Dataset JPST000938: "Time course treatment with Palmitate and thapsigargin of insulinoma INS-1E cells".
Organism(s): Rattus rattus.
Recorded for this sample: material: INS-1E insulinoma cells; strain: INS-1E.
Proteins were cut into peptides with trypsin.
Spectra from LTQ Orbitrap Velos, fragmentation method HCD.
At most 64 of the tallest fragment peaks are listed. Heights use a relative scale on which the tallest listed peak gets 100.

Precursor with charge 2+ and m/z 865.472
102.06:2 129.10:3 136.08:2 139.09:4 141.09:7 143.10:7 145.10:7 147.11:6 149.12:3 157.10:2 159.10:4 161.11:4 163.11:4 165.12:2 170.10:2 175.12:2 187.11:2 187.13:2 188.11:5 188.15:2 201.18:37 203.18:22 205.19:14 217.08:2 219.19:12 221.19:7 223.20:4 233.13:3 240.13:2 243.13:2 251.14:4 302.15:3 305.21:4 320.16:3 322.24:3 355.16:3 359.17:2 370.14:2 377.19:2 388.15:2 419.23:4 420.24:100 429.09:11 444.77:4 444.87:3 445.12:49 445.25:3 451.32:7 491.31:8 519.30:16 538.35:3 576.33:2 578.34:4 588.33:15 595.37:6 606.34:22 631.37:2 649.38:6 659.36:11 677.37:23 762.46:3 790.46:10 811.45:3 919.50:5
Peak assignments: 451.32 y1, 538.35 y2, 595.37 y3, 811.45 y5, 420.24 b1, 519.30 b2, 606.34 b3, 677.37 b4, 790.46 b5, 919.50 b6, 588.33 b3-H2O, 659.36 b4-H2O, 491.31 a2, 578.34 a3, 649.38 a4, 762.46 a5, 187.11 int(VS), 217.08 int(ES), 243.13 int(LE), 102.06 imm(E), 305.21 intact tag
Peptide: [iTRAQ8plex]-DVSALESEGSK[iTRAQ8plex], probability 0.99
Modifications: an iTRAQ 8-plex tag on the N-terminus and an iTRAQ 8-plex tag on K11 | Formula: C59[13C]14H124N18[15N]2O27 | Calculated monoisotopic mass: 1728.9355 Da | Intensity explained: 48% | Backbone bonds with an ion: 9 of 10 | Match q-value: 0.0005 | From protein: C-Jun-amino-terminal kinase-interacting protein 4 (Spag9, A0A0G2K6E8) | Precursor neutral mass: 1728.929 Da | Residues the ladder does not order: S7-E8